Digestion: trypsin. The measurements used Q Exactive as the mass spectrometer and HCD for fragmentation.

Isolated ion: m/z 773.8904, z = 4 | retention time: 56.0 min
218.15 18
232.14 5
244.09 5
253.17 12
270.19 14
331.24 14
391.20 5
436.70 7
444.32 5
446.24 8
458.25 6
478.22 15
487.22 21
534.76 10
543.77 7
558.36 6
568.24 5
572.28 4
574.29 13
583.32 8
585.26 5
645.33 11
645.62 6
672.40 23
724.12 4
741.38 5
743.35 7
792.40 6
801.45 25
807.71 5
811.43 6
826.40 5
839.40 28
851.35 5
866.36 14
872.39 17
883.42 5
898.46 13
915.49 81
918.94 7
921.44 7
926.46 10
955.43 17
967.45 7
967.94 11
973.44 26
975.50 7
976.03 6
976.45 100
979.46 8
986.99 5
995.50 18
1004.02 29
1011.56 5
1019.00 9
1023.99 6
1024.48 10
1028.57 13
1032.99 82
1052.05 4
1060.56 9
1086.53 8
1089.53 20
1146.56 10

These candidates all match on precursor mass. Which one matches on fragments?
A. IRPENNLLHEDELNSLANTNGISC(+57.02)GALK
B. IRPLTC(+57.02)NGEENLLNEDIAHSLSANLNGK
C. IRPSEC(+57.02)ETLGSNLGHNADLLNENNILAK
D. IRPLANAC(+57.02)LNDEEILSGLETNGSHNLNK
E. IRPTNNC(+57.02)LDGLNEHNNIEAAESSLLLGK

C
The number of matched b and y ions is 3 for A, 2 for B, 30 for C, 1 for D and 1 for E.

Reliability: 0.99
Explained peaks: {"y2": 218.15, "int(NE)": 244.09, "b2-17": 253.17, "b2": 270.19, "b7^2": 436.70, "y4": 444.32, "y8^2": 458.25, "b8-18^2": 478.22, "b8^2": 487.22, "b9-18^2": 534.76, "b9^2": 543.77, "y5": 558.36, "b10^2": 572.28, "b5": 583.32, "y6": 672.40, "b6": 743.35, "y7": 801.45, "b22^3": 807.71, "b15^2": 826.40, "b7": 872.39, "b16^2": 883.42, "y8-17": 898.46, "y8": 915.49, "b17^2": 918.94, "b25^3": 921.44, "b8-18": 955.43, "b18-18^2": 967.45, "b18-17^2": 967.94, "b8": 973.44, "y18^2": 975.50, "b18^2": 976.45, "y19-17^2": 995.50, "y19^2": 1004.02, "b19-18^2": 1023.99, "b19-17^2": 1024.48, "y9": 1028.57, "b19^2": 1032.99, "y20-17^2": 1052.05, "y20^2": 1060.56, "b9": 1086.53, "b20^2": 1089.53, "b21^2": 1146.56}